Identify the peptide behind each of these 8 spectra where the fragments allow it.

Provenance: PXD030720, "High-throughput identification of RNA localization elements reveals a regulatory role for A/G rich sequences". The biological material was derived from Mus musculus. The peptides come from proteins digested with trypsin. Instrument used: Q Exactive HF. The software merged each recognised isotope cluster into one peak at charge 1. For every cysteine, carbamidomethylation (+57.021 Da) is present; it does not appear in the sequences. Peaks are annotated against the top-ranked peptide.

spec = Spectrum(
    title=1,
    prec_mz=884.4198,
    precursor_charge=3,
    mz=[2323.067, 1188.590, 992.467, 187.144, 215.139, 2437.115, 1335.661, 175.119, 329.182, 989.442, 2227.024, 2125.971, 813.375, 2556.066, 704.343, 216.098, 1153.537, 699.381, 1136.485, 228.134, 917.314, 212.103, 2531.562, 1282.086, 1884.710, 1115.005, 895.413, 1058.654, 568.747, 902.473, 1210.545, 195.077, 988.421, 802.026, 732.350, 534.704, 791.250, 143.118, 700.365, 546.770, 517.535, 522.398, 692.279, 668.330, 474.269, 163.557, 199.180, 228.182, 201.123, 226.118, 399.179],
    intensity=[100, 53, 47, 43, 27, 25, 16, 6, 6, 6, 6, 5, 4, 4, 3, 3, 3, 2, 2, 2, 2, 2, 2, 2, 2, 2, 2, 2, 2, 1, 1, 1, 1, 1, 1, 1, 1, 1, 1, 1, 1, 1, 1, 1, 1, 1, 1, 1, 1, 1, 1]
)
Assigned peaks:
175.119: y1 +R
474.269: y4 +LAD
732.350: y6 +EE
895.413: y7 +Y
992.467: y8 +P
1188.590: y10 +PV
1335.661: y11 +F
668.330: y11^2
989.442: y16^2
2323.067: y19 +PTF
2437.115: y20 +N
215.139: b2 +TL
329.182: b3 +N
1153.537: y19-NH3^2
1210.545: y20-NH3^2
187.144: a2
212.103: int(NP)
228.134: int(LN)
399.179: int(NFH)
Hits: {"TLNPTFDENFHFPVPYEELADR": 0.90}
Precursor error: +1.4 ppm; Bond coverage: 10 of 21; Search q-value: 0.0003

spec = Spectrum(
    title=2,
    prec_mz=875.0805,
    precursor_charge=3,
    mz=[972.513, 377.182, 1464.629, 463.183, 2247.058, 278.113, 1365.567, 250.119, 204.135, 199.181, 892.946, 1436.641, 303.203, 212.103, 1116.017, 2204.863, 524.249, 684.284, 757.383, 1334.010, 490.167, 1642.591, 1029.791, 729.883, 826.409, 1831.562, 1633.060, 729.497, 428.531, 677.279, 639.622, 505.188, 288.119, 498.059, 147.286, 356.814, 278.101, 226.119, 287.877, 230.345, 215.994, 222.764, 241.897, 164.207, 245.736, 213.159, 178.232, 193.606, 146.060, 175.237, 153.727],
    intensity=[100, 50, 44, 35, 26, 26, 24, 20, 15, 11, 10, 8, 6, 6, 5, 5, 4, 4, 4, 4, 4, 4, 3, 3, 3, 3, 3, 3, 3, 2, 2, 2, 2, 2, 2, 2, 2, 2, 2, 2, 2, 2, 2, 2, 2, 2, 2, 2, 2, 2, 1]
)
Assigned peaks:
204.135: y2 +GK
303.203: y3 +V
972.513: y10
757.383: y15^2
892.946: y18^2 +PSS
2247.058: y22
278.113: b2 +NY
377.182: b3 +V
1436.641: b13
250.119: a2
212.103: int(PN)
226.119: int(PQ)
463.183: int(PSYD)
Hits: {"NYVPSYDPSSPQTSQPNSSGQVVGK": 0.90}
Precursor error: -0.0 ppm; Bond coverage: 8 of 24; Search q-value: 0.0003

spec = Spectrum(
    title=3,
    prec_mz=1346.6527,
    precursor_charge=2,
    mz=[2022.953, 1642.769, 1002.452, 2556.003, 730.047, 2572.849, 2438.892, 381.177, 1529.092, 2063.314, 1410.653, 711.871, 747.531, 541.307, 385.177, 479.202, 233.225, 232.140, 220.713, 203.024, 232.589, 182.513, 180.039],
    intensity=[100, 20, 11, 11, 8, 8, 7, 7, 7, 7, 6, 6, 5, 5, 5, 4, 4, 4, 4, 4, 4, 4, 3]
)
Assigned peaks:
2022.953: y18
1410.653: b16
Hits: {"KASASPGAGSDAQGPQFGWDHSLHKR": 0.60}

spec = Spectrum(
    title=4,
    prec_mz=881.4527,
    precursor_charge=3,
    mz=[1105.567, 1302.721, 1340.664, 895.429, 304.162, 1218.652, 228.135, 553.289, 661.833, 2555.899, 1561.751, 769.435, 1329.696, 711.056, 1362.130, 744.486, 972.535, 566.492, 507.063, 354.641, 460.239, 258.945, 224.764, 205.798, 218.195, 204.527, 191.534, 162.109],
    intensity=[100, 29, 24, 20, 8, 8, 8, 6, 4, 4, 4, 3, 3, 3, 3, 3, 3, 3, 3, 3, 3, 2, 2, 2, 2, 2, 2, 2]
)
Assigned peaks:
304.162: y2 +ER
895.429: y7
1105.567: y9 +PL
553.289: y9^2
1218.652: y10 +L
228.135: b2 +LN
Hits: {"LNNDENVDGLLVQLPLPEHIDER": 0.60}

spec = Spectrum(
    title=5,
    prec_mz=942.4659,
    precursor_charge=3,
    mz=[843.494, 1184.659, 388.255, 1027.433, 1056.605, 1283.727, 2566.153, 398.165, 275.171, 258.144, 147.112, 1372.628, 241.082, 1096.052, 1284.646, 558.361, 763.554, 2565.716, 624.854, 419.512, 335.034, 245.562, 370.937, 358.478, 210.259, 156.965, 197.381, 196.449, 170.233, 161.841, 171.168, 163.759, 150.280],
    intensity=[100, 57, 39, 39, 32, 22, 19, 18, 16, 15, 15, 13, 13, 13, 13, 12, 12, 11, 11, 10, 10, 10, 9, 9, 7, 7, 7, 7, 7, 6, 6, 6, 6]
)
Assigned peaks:
147.112: y1 +K
275.171: y2 +Q
388.255: y3 +L
558.361: y5 +AV
843.494: y8 +ADV
1056.605: y10 +NV
1184.659: y11 +Q
1283.727: y12 +V
258.144: y2-NH3
241.082: b2-H2O
398.165: int(PGGGE)
Hits: {"[+42.0106]-SEPGGGEDGSAGLEVSAVQNVADVAVLQK": 0.90}
Precursor error: +1.1 ppm; Bond coverage: 8 of 28; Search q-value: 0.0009

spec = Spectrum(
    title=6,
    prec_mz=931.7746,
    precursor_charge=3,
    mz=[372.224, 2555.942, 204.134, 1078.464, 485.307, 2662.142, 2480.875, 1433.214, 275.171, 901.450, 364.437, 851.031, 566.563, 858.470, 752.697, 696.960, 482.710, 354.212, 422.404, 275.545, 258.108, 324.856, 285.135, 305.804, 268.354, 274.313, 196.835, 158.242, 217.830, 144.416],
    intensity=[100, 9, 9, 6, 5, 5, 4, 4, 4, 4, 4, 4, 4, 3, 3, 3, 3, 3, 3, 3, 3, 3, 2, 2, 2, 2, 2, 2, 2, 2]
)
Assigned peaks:
275.171: y2 +QK
372.224: y3 +P
901.450: y17^2
354.212: y3-H2O
Hits: {"SEFERSQQVAQSADVSLNPCSTPQK": 0.60}

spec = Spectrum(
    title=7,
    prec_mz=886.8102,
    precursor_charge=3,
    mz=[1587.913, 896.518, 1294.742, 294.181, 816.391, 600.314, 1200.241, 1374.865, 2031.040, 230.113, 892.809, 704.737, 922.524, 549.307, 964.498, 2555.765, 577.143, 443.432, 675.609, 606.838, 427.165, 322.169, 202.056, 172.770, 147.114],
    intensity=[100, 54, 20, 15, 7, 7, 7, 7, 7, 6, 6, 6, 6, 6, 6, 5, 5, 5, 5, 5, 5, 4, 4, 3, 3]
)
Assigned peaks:
147.114: y1 +K
896.518: y8
1294.742: y12
1587.913: y15 +PPV
230.113: b2 +TQ
600.314: b5 +LWA
816.391: b7 +SE
294.181: int(PPV)
549.307: int(PGTPPV)
Hits: {"TQLWASEPGTPPVPTSLPSQNPILK": 0.90}
Precursor error: +0.9 ppm; Bond coverage: 7 of 24; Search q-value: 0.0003

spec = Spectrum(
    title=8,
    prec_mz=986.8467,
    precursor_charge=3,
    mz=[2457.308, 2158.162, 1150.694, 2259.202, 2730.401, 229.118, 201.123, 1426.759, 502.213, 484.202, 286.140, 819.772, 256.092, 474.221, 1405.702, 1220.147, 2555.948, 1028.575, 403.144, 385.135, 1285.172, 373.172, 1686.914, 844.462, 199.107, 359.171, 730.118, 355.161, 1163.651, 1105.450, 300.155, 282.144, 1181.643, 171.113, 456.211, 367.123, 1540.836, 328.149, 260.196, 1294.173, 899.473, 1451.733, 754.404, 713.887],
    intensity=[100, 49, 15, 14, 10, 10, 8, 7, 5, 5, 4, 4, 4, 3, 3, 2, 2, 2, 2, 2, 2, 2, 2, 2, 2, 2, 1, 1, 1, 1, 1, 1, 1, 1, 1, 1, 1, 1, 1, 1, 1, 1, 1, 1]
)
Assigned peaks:
260.196: y2 +LK
1028.575: y9
1426.759: y13
713.887: y13^2
1686.914: y15 +FI
2158.162: y19
2259.202: y20 +T
2457.308: y22 +PT
2730.401: y25 +GSE
229.118: b2 +VE
286.140: b3 +G
373.172: b4 +S
502.213: b5 +E
1220.147: y22-H2O^2
1285.172: y23-NH3^2
355.161: b4-H2O
484.202: b5-H2O
201.123: a2
474.221: a5
171.113: int(IG)
199.107: int(PT)
282.144: int(PTT-H2O)
300.155: int(PTT)
328.149: int(EPT)
359.171: int(PFN)
403.144: int(EGSE)
Hits: {"VEGSEPTTPFNLFIGNLNPNKSVNELK": 0.90}
Precursor error: +1.6 ppm; Bond coverage: 10 of 26; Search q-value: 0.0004